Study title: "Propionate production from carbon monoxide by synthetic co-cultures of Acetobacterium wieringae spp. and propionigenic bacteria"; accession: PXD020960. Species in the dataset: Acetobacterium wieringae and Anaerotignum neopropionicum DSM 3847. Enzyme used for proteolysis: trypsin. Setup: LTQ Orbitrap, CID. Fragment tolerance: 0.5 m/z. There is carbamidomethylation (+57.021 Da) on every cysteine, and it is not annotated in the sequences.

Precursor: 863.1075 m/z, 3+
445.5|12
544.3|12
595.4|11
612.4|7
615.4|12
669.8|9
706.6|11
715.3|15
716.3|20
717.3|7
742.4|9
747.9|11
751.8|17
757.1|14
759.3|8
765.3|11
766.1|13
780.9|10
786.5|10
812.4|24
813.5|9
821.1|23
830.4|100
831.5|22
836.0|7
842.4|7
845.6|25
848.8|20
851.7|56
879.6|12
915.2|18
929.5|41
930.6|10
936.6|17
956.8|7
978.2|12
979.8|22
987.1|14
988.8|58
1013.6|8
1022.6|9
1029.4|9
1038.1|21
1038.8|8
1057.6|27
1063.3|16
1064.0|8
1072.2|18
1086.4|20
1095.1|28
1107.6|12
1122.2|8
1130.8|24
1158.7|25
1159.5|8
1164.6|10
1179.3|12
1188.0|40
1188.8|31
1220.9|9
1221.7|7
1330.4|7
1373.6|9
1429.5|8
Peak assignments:
544.3,y(5)
615.4,y(6) +A
716.3,y(7) +T
830.4,y(8) +N
929.5,y(9) +V
1057.6,y(10) +Q
1158.7,y(11) +T
1373.6,y(13) +SQ
751.8,y(14)²⁺ +K
915.2,y(17)²⁺ +DPD
988.8,y(18)²⁺ +M(+15.99)
1038.1,y(19)²⁺ +V
1095.1,y(20)²⁺ +N
1130.8,y(21)²⁺ +A
1188.0,y(22)²⁺ +D
612.4,b(6)
759.3,b(7) +M(+15.99)
1086.4,b(10) +DPD
1429.5,b(13) +KSQ
715.3,b(13)²⁺
766.1,b(14)²⁺ +T
879.6,b(16)²⁺ +QV
936.6,b(17)²⁺ +N
987.1,b(18)²⁺ +T
1022.6,b(19)²⁺ +A
1072.2,b(20)²⁺ +V
1107.6,b(21)²⁺ +A
1164.6,b(22)²⁺ +N
1220.9,b(23)²⁺ +I
812.4,y(8)-H2O
1013.6,b(19)-H2O²⁺
742.4,b(7)-NH3 or y(14)-H2O²⁺
717.3,y(7) M+1
813.5,y(8)-H2O M+1
831.5,y(8) M+1
930.6,y(9) M+1
1159.5,y(11) M+1
Peptide: VLDANVM(+15.99)DPDKSQTQVNTAVANIK (prob. 99%)
PTMs: oxidation on M7
Formula: C108H183N31O40S
Monoisotopic mass: 2586.2959 Da
Mass error: +1.8 ppm
Share of listed intensity explained: 66%
Bonds covered: 19 of 23
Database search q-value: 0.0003
Protein: Ig domain-containing protein (FXB42_07885, A0A5D0WN88)
Precursor neutral mass: 2586.301 Da